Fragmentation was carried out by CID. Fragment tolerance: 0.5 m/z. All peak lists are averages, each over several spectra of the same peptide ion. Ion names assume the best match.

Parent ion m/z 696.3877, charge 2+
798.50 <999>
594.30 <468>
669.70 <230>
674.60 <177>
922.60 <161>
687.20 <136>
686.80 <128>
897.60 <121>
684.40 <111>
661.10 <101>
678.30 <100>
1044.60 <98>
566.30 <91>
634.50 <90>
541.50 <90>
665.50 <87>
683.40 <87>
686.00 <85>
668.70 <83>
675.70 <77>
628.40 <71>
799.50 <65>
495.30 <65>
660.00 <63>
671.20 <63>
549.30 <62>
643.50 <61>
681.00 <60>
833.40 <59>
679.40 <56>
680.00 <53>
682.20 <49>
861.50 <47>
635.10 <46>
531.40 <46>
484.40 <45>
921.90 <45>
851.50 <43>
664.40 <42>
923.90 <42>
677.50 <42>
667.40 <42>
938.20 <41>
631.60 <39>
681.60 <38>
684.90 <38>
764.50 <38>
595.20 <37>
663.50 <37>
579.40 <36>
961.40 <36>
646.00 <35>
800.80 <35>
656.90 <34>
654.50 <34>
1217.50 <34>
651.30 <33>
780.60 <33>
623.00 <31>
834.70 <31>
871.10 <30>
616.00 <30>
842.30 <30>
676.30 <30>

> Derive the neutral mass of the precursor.
The neutral mass is 1390.761 Da, from (m/z − 1.00728) × 2.

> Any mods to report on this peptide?
None to report.

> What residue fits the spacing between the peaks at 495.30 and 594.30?
A difference of 99.00 is observed; it matches valine (V), residue mass 99.07.

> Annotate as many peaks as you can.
{"y4": 531.40, "y7": 798.50, "y8": 897.60, "y9": 1044.60, "y10++": 579.40, "y11++": 661.10, "b4": 495.30, "b5": 594.30, "b8": 861.50, "y6-H2O": 683.40, "y6-NH3": 684.40, "a5": 566.30, "precursor-H2O++": 687.20, "b5 iso1": 595.20, "y7 iso1": 799.50}

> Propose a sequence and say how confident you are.
AYLFVPGLENIR
ID confidence: almost certain

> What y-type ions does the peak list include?
y4, y7, y8, y9, y10 and y11.